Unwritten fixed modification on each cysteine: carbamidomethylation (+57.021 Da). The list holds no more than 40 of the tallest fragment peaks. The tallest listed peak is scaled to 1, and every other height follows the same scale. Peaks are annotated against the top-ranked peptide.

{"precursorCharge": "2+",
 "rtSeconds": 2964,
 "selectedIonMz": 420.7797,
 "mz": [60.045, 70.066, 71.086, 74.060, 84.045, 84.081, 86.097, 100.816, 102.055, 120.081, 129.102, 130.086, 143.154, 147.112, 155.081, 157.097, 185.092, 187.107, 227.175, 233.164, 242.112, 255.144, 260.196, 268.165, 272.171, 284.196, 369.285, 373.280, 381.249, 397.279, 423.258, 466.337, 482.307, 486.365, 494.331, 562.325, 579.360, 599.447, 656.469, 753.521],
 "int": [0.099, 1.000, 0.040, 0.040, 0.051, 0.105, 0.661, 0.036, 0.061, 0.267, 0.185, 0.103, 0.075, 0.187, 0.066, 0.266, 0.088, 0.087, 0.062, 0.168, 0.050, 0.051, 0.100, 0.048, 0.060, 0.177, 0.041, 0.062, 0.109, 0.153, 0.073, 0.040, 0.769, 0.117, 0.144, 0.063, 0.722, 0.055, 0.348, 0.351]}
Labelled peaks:
- 147.112: y1 +K
- 260.196: y2 +I
- 373.280: y3 +L
- 486.365: y4 +L
- 599.447: y5 +I
- 656.469: y6 +G
- 753.521: y7 +P
- 185.092: b2 +SP
- 242.112: b3 +G
- 129.102: y1-H2O
- 130.086: y1-NH3
- 60.045: a1
- 157.097: a2
- 155.081: internal-PG
- 227.175: internal-IL
- 268.165: internal-PGI
- 284.196: internal-GIL
- 381.249: internal-PGIL
- 397.279: internal-GILL
- 494.331: internal-PGILL
- 70.066: immonium P
- 84.081: immonium K-NH3
- 86.097: immonium L/I
Sequence: SPGILLIK (99%)
Molecular formula: C40H73N9O10
Intensity explained: 63%
Bonds covered: 7 of 7
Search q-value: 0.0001

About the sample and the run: Sample origin: Schistosoma mansoni. Experimental condition: material: esophageal fragment of adult worm; time: adult, 45 days after mouse infection. Proteins were cut into peptides with trypsin. The spectra were recorded on Q Exactive HF.